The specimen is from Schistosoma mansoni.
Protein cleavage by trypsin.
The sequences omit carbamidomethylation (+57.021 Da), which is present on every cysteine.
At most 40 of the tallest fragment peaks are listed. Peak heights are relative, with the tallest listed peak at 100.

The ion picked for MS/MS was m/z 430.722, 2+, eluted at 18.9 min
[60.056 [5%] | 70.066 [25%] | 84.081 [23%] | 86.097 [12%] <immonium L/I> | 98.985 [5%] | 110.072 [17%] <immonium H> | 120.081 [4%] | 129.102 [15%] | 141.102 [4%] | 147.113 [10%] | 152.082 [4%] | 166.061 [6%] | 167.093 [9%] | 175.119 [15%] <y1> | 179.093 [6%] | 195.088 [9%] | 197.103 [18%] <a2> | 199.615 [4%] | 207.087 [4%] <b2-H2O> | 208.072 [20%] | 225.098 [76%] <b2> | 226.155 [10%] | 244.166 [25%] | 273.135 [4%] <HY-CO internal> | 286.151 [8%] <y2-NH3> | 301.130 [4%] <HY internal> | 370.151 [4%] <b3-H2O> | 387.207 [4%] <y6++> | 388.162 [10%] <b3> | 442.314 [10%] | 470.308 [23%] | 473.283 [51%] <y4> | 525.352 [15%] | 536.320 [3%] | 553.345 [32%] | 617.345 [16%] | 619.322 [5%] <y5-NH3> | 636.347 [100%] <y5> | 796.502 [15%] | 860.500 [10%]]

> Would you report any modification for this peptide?
No modification to report.

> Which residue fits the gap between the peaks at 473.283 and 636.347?
Between the peaks lies a gap of 163.064, matching tyrosine (Y), for which the residue mass is 163.063.

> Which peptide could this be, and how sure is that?
SHYGIQR
Confidence in the match: confident
Could also be: n/a

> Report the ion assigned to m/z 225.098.
The annotation at m/z 225.098 is b2, which stands for the first 2 residues (SH), charge 1+.

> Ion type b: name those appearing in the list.
b2 and b3.

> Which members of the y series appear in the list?
y1, y4, y5 and y6.